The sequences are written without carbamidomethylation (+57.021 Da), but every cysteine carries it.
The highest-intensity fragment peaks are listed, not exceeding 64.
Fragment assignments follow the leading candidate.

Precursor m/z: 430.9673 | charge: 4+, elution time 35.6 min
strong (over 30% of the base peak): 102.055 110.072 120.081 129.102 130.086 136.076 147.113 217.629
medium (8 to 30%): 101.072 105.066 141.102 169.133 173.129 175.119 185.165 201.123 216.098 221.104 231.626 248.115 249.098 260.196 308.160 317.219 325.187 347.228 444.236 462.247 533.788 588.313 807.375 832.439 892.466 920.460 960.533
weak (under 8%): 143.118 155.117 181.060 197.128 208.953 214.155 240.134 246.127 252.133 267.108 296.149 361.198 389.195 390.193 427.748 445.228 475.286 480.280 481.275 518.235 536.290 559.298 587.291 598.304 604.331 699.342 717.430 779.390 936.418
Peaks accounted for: y1 +K = 147.11, y2 +L = 260.20, y3 +G = 317.22, y4 +Y = 480.28, y7^2 +RAF = 427.75, y9^2 +PD = 533.79, y10^2 +E = 598.30, y1-H2O = 129.10, y1-NH3 = 130.09, b2-CH4SO = 197.13, b3-CH4SO = 325.19, b4-CH4SO = 462.25, PDRAF internal = 587.29, imm. Q = 101.07, imm. E = 102.06, imm. H = 110.07, imm. F = 120.08, imm. Y = 136.08
Interpretation: M(ox)LQHEPDRAFYGLK
Reliability: 0.99
Precursor error: -0.1 ppm
Bond coverage: 7 of 13
From protein: Protein pelota homolog (PELO, Q9BRX2)
Observed mass: 1719.840 Da
Order taken from the database: M1-H4, P6-D7, R8-F10

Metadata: Species: Homo sapiens. Sample details: material: primary fibroblasts; treatment: untreated control; extract: cytoplasmic fraction; method: LC-MS/MS data-dependent, Q Exactive, label-free. Proteolysis was carried out with trypsin. Fragmentation | HCD.